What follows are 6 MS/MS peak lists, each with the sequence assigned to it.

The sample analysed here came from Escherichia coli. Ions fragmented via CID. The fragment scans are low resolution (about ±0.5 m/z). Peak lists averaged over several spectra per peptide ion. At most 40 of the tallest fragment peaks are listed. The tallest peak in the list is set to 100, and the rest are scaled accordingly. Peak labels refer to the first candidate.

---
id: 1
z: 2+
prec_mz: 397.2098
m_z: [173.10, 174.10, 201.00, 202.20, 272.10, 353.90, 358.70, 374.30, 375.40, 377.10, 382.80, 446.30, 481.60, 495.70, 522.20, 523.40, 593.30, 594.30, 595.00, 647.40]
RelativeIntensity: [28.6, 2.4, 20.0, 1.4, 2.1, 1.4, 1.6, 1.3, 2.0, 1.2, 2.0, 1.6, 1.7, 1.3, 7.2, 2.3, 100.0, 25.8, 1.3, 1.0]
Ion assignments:
y4 522.20
y5 +A 593.30
b2 +SL 201.00
b3 +A 272.10
a2 173.10
y5 iso1 594.30
Leading candidate: SLADM(+15.99)IK 98%

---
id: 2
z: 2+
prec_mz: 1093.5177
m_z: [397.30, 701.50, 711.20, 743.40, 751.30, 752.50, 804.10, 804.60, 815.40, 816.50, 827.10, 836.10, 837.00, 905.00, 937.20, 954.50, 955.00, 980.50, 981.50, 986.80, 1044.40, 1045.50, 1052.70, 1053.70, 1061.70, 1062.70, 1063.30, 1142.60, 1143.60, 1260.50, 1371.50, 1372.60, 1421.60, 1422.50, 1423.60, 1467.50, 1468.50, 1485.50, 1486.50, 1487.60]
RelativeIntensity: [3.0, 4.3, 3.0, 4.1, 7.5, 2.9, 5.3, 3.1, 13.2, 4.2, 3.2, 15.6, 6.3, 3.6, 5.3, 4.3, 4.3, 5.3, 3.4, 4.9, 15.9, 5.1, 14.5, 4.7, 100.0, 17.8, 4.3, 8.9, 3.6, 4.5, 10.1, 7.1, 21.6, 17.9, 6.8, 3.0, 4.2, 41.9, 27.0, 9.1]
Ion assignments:
y3 +SYK 397.30
y7 815.40
y9 +ND 1044.40
y11 +TD 1260.50
y13 +PQ 1485.50
y13^2 743.40
y15^2 +GK 836.10
b7 701.50
b11 1142.60
b13 +ND 1371.50
y13-H2O 1467.50
y13-NH3 1468.50
y7 iso1 816.50
y9 iso1 1045.50
b11 iso1 1143.60
b13 iso1 1372.60
y13 iso1 1486.50
Leading candidate: TIVSDGKPQTDNDTGM(+15.99)ISYK 90%

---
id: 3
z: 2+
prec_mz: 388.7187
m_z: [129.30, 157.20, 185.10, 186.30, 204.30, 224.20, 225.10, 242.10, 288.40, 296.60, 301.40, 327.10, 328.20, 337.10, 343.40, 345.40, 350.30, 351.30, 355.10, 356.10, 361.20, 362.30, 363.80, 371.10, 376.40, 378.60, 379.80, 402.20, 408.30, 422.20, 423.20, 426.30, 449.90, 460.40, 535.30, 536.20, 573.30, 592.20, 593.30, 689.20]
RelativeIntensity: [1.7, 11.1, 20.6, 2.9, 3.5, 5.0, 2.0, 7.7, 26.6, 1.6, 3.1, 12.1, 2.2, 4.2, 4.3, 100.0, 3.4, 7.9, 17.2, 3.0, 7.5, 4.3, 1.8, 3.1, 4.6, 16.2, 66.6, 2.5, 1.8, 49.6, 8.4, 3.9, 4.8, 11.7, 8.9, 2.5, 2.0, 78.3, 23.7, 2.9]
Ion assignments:
y2 +GK 204.30
y3 +F 351.30
y4 +A 422.20
y5 +I 535.30
y6 +G 592.20
y7^2 +P 345.40
b2 +SP 185.10
b3 +G 242.10
b4 +I 355.10
b5 +A 426.30
b6 +F 573.30
b3-H2O 224.20
b4-H2O 337.10
b5-H2O 408.30
a2 157.20
a4 327.10
parent-H2O^2 379.80
b4 iso1 356.10
y4 iso1 423.20
y5 iso1 536.20
y6 iso1 593.30
Leading candidate: SPGIAFGK 99%

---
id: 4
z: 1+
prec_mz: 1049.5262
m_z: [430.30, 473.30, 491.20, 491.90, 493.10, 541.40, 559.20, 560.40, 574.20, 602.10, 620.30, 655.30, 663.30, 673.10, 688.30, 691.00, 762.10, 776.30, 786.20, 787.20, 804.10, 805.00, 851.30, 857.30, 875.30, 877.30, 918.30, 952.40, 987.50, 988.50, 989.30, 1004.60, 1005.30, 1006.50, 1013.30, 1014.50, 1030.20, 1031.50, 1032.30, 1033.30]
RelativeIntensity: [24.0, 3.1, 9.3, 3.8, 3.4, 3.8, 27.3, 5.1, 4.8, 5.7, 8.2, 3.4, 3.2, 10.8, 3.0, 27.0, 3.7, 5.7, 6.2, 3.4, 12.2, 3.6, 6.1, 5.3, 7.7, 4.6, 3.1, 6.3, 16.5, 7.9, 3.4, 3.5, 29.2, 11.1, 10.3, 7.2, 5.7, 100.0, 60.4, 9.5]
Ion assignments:
y4 430.30
y5 +E 559.20
b4 491.20
b5 +E 620.30
b6 +A 691.00
b7 +I 804.10
b6-H2O 673.10
parent-H2O 1031.50
b7 iso1 805.00
Leading candidate: PTYEEAIAR 99%

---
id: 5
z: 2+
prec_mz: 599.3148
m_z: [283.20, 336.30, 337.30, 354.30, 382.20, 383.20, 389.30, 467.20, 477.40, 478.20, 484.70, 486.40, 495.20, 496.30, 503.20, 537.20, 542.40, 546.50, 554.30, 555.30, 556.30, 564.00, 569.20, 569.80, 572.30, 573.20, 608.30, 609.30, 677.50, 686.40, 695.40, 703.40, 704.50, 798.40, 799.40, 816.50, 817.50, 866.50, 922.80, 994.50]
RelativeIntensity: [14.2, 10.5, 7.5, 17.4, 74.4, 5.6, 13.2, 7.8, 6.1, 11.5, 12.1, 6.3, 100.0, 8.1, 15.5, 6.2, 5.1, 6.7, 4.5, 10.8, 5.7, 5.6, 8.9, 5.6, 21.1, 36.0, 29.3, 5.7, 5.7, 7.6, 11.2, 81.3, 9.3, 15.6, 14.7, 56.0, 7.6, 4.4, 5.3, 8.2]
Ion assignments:
y4 389.30
y5 +N 503.20
y7 +IS 703.40
y8 +L 816.50
b3 +Q(-17.03)NG 283.20
b4 +V 382.20
b5 +L 495.20
b6 +I 608.30
b7 +S 695.40
b9 +NG 866.50
b10 +Q 994.50
y6-H2O 572.30
y7-NH3 686.40
y8-H2O 798.40
b5-H2O 477.40
b5-NH3 478.20
b7-H2O 677.50
a4 354.30
a5 467.20
b4 iso1 383.20
b5 iso1 496.30
b6 iso1 609.30
y7 iso1 704.50
y8 iso1 817.50
Leading candidate: Q(-17.03)NGVLISNGQGK 99%

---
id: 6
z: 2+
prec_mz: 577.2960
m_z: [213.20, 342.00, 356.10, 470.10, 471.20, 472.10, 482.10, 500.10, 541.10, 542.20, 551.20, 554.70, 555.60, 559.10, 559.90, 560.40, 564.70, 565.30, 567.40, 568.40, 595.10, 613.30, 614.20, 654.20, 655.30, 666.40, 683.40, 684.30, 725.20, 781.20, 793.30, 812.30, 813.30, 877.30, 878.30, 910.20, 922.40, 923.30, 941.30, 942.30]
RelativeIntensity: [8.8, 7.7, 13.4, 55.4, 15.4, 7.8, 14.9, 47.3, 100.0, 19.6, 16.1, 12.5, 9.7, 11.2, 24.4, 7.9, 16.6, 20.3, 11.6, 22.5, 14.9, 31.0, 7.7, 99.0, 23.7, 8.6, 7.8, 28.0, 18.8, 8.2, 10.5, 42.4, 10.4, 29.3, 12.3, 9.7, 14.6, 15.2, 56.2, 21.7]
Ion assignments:
y3 +AEH 356.10
y4 +N 470.10
y5 +A 541.10
y6 +I 654.20
y7 +A 725.20
y8 +S 812.30
y9 +E 941.30
b2 +VL 213.20
b3 +E 342.00
b5 +SA 500.10
b6 +I 613.30
b7 +A 684.30
y9-H2O 923.30
b5-H2O 482.10
parent-H2O^2 568.40
y4 iso1 471.20
y5 iso1 542.20
b6 iso1 614.20
y6 iso1 655.30
y8 iso1 813.30
y9 iso1 942.30
Leading candidate: VLESAIANAEH 99%